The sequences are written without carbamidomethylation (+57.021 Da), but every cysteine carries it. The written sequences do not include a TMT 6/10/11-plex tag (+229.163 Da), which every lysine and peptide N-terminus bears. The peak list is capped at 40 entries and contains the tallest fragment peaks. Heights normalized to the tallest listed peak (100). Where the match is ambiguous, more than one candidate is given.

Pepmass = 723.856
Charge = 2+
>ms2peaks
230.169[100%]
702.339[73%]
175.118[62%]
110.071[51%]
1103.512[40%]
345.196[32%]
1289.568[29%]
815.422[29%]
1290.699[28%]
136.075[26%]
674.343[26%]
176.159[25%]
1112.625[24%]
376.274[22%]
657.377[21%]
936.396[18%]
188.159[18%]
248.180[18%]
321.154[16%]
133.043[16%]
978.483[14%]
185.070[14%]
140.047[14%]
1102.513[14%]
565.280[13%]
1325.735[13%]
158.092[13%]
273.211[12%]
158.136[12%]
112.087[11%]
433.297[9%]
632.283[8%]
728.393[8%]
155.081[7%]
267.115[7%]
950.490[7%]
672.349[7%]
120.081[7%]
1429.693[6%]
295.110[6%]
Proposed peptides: {"DYGHIYMYR": "near certain, 99%"}
Elemental formula: C64[13C]4H96N15[15N]O17S
Monoisotopic mass: 1445.6965 Da
Share of listed intensity explained: 58%
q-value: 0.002
Measured neutral mass: 1445.697 Da
Residues whose order the peaks leave open: Y2-G3, M7-Y8
Fragment assignments: 230.169: tag ion; 702.339: b(4); 175.118: y(1); 110.071: immonium H; 345.196: b(1); 815.422: b(5); 136.075: immonium Y; 674.343: a(4); 321.154: y(2)-NH3; 978.483: b(6); 1102.513: y(8); 565.280: b(3); 158.092: y(1)-NH3; 112.087: immonium R-NH3; 632.283: y(4); 267.115: int. YM-CO; 950.490: a(6); 295.110: int. YM

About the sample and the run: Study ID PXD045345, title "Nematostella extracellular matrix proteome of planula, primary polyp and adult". Origin (species): Nematostella vectensis. Experimental condition: material: decellularized mesoglea (extracellular matrix). Digestion was done with trypsin. Data acquired on Q Exactive.